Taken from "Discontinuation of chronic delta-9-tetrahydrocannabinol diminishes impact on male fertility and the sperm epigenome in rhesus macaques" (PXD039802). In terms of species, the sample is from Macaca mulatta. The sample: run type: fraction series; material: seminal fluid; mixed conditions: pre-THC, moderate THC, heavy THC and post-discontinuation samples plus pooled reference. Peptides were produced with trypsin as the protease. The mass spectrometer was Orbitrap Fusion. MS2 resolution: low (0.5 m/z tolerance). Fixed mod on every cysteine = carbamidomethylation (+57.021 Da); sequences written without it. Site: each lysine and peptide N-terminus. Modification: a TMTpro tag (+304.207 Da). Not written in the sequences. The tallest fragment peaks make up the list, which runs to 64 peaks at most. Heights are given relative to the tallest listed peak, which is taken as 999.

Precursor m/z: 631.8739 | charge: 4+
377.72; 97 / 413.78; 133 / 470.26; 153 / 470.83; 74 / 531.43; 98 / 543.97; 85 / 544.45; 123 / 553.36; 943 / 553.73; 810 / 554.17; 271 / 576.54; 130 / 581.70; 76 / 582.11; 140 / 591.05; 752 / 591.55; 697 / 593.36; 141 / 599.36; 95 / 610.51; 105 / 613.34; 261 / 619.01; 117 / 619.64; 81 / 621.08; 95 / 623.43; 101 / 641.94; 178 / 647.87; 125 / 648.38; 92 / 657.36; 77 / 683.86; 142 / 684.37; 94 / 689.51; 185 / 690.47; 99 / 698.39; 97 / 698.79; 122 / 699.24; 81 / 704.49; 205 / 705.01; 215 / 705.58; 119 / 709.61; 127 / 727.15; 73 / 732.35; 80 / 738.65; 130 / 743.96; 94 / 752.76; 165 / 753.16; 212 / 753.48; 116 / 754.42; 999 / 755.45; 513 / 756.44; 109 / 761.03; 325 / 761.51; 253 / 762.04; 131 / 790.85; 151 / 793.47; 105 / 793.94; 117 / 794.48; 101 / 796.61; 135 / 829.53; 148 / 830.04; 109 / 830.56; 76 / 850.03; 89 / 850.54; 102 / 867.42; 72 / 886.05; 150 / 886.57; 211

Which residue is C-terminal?
H = histidine.

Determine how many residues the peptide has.
19 residues in total.

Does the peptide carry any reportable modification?
No, nothing to report.

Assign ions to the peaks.
- 553.36: b12+++
- 591.05: b8++ or b13+++
- 647.87: b9++
- 657.36: y5
- 689.51: b4
- 690.47: b4 iso1
- 704.49: b10++
- 754.42: y6
- 755.45: y6 iso1
- 761.03: b11++
- 793.47: y13++
- 829.53: b12++
- 850.03: y14++
- 867.42: y7
- 886.05: b13++

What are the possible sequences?
SLALHLIQNILHIPPQYLH
Reliability: very high, 99%

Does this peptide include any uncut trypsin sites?
No missed cleavages.